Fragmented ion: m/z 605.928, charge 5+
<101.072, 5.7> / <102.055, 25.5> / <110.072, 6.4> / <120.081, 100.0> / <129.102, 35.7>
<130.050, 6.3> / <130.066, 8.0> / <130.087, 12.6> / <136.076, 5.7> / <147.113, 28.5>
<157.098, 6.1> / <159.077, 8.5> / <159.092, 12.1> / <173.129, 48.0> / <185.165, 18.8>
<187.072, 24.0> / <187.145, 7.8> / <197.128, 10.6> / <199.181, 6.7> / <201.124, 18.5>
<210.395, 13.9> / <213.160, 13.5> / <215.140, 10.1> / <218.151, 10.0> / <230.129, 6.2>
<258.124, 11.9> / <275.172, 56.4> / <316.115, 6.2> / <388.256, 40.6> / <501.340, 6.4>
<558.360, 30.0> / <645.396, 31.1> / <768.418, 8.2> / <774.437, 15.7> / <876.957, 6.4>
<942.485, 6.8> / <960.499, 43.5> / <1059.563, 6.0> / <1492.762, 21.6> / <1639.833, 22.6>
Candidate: VLKEENIEHGTIEFIITVGEESGLIGAK
Confidence: very strong, 99%
Modified residues: none
Theoretical neutral mass: 3024.6019 Da
Explained intensity: 83%
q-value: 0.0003
Source protein: Uncharacterized protein YqjE (yqjE, P54542)
Organism: Bacillus subtilis
Observed mass: 3024.604 Da
Peaks accounted for:
  120.081 F immonium
  275.172 y3
  960.499 y10
  388.256 y4
  129.102 y1-H2O
  645.396 y7
  558.360 y6
  147.113 y1
  102.055 E immonium
  187.072 internal GE
  1639.833 b14
  1492.762 b13
  185.165 a2
  201.124 y2-NH3
  774.437 y8
  213.160 b2
  130.087 y1-NH3
  197.128 internal TI-H2O
  215.140 internal TI
  218.151 y2
  159.077 internal GT
  187.145 internal TI-CO
  942.485 y10-H2O
  501.340 y5
  876.957 b15++
  110.072 H immonium
  316.115 internal GEE
  157.098 internal VG
  1059.563 y11

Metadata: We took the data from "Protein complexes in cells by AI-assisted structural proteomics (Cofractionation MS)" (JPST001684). Derived from Bacillus subtilis subsp. subtilis str. 168. Conditions of this sample: strain: 168. Proteolysis: trypsin. Instrument of acquisition: Q Exactive.